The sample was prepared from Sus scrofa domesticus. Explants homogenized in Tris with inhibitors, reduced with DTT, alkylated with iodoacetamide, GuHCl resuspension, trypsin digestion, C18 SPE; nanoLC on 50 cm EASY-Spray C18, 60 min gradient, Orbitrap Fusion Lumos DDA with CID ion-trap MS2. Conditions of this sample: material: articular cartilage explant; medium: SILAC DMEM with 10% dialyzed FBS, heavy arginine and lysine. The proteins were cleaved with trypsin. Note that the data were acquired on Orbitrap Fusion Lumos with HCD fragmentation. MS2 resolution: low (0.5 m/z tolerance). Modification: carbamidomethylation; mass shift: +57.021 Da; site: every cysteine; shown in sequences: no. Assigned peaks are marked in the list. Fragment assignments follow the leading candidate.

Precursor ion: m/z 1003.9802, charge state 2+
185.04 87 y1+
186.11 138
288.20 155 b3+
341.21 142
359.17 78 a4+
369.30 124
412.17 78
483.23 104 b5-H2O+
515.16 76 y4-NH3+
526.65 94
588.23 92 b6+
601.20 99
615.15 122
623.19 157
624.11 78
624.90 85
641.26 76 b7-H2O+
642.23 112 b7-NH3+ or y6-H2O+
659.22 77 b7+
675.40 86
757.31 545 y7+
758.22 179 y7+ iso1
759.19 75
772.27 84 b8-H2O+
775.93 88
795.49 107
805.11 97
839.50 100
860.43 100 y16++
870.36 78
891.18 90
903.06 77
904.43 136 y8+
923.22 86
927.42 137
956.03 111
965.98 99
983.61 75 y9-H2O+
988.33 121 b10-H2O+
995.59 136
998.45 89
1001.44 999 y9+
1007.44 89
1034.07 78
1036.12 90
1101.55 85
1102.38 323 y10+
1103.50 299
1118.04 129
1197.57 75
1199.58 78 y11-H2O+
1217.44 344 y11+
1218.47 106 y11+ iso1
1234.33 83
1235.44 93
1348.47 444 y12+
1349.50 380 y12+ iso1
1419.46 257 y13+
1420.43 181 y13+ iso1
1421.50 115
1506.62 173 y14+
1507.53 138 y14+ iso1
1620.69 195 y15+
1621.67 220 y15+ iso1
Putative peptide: ETGVNSAMDTPFPAGTFVR[+10.0083] [near certain]
Calculated mass: 2005.9443 Da | Precursor error: +0.8 ppm | Matched intensity: 62% | Order taken from the database: E1-G3, P13-V18